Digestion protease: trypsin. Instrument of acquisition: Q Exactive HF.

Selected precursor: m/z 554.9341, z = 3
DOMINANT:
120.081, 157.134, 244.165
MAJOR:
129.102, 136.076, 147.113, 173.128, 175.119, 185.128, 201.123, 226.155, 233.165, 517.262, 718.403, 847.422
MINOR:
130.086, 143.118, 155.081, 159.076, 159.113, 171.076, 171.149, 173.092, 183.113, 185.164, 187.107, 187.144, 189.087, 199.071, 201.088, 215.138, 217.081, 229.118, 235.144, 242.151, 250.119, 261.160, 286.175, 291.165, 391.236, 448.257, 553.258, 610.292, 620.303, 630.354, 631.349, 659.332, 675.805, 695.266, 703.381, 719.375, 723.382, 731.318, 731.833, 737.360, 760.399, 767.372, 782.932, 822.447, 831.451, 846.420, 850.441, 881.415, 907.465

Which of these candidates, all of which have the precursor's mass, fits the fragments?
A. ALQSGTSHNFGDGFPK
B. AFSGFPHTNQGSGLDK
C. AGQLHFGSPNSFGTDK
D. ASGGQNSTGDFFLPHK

A fits best. Matched b and y fragment ions: 10 for A, 1 for B, 1 for C and 2 for D.

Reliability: confident
Annotation: immonium F = 120.081; y1-H2O = 129.102; y1-NH3 = 130.086; y1 = 147.113; a2 = 157.134; b2 = 185.128; y2-H2O = 226.155; y2 = 244.165; y3 = 391.236; y4 = 448.257; y10++ = 553.258; y6 = 620.303; y13++ = 675.805; y14-NH3++ = 731.318; y7 = 767.372; y8 = 881.415